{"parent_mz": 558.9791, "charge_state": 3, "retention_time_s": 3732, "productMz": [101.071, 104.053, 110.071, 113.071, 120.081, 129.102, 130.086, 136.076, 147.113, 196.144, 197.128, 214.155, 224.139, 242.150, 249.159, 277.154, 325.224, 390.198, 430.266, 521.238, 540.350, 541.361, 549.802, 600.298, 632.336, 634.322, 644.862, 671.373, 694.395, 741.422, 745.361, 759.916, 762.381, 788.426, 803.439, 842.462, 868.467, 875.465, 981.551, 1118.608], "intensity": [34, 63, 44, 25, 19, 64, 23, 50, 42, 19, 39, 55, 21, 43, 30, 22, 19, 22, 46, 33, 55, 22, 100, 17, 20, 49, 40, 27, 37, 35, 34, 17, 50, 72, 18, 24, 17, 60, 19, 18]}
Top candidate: VGMVAVHLYRPFSAK
ID confidence: secure, 99%
PTMs: none; Calculated mass: 1673.9076 Da; Precursor error: +4.7 ppm; Share of listed intensity explained: 36%; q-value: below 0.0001; Observed mass: 1673.915 Da; Order not shown by the fragments: A5-V6, Y9-A14
Fragment matches:
- imm. M, 104.053
- imm. H, 110.071
- imm. F, 120.081
- a2+, 129.102
- y1-NH3+, 130.086
- imm. Y, 136.076
- y1+, 147.113
- y11++, 644.862
- y12++, 694.395
- y13++, 759.916
- y14++, 788.426
- y7+, 868.467
- y8+, 981.551
- y9+, 1118.608
Apparently also in the isolation window: QLIQLMNEK, 2+, precursor 558.81. Ions: b2+ 242.150, y3+ 390.198, y4+ 521.238, y5+ 634.322, y6+ 762.381, y7+ 875.465

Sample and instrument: The enzyme used for digestion was trypsin. Instrument: Orbitrap Exploris 480; fragmentation: HCD.